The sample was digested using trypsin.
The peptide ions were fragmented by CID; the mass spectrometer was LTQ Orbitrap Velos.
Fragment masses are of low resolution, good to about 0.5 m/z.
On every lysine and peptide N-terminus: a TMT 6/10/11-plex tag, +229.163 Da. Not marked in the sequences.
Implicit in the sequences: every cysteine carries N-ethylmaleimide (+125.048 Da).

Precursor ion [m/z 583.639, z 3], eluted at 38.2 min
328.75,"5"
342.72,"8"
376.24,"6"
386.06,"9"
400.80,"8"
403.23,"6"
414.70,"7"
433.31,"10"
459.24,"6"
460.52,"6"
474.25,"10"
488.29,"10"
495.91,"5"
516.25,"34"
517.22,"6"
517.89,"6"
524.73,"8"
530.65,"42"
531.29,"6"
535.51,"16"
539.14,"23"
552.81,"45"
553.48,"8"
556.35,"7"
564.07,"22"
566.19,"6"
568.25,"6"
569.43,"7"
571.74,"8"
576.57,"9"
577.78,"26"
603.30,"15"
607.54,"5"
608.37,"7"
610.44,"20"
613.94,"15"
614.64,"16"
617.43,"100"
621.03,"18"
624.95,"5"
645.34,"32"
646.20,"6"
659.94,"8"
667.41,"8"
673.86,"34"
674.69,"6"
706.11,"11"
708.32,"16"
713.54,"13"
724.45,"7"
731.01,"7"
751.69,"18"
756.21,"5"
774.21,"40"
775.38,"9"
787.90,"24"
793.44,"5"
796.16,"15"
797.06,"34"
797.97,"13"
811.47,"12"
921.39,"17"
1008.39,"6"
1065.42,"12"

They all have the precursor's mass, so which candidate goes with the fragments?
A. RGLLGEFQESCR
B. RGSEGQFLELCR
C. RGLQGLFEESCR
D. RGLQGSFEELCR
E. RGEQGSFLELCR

Best fit: D

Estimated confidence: almost certain, 99%
Annotation: 403.23 y2+ | 516.25 y3+ | 645.34 y4+ | 774.21 y5+ | 921.39 y6+ | 1008.39 y7+ | 1065.42 y8+ | 556.35 b3+ | 342.72 b4++ | 414.70 b6++ | 488.29 b7++ | 552.81 b8++ | 617.43 b9++ | 673.86 b10++ | 787.90 b11++ | 667.41 b4-NH3+ | 724.45 b5-NH3+ | 811.47 b6-NH3+ | 608.37 b9-H2O++ | 577.78 prec-H2O+++ | 517.22 y3+ iso1 | 646.20 y4+ iso1 | 775.38 y5+ iso1